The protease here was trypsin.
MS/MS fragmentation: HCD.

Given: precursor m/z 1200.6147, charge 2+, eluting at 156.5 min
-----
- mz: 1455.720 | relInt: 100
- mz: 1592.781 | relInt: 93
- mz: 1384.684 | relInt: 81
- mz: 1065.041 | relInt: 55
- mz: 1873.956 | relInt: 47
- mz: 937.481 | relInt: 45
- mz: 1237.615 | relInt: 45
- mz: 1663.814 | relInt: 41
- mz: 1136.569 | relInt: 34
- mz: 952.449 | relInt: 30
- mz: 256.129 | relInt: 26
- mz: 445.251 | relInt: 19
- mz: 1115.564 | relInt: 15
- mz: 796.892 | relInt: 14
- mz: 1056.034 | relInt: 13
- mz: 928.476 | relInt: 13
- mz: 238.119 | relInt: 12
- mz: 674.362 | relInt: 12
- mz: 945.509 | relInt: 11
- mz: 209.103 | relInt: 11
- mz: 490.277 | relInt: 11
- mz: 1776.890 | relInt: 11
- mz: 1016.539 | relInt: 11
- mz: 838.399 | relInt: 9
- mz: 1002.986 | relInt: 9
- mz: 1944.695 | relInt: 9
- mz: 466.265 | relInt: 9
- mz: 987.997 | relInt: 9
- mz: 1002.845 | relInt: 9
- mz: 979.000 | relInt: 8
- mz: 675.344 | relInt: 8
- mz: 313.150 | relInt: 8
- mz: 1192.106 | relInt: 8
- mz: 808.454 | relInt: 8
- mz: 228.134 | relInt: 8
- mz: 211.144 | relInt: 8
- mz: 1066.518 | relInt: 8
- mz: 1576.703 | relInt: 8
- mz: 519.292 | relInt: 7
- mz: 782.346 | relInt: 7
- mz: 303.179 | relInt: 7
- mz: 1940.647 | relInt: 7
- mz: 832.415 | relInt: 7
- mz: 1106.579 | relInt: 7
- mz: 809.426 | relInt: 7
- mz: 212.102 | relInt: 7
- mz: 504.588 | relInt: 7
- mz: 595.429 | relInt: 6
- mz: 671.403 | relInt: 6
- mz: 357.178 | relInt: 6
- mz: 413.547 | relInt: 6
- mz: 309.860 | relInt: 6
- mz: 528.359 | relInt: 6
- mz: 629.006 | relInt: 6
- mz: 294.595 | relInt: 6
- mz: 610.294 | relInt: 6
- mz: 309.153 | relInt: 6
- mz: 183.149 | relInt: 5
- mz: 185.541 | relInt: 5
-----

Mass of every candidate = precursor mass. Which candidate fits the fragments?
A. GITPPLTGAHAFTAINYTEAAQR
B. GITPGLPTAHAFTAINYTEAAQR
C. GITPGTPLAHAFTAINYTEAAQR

Result: C, GITPGTPLAHAFTAINYTEAAQR. Ion matches (b and y): 19 for A, 19 for B and 21 for C.

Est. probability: 99%
Annotated peaks:
y13 1455.720
y14 1592.781
y12 1384.684
y20²⁺ 1065.041
y17 1873.956
y17²⁺ 937.481
y11 1237.615
y15 1663.814
y10 1136.569
y8 952.449
internal TPG 256.129
y4 445.251
y21²⁺ 1115.564
y14²⁺ 796.892
y20-H2O²⁺ 1056.034
y17-H2O²⁺ 928.476
internal TPG-H2O 238.119
b10 945.509
internal AH 209.103
internal PLAHA 490.277
y16 1776.890
y7 838.399
internal PGTPL 466.265
y18²⁺ 987.997
y18-H2O²⁺ 979.000
y6 675.344
parent-NH3²⁺ 1192.106
b9 808.454
internal IN 228.134
internal PL 211.144
y2 303.179
y15²⁺ 832.415
internal TPGT 357.178
internal PL-CO 183.149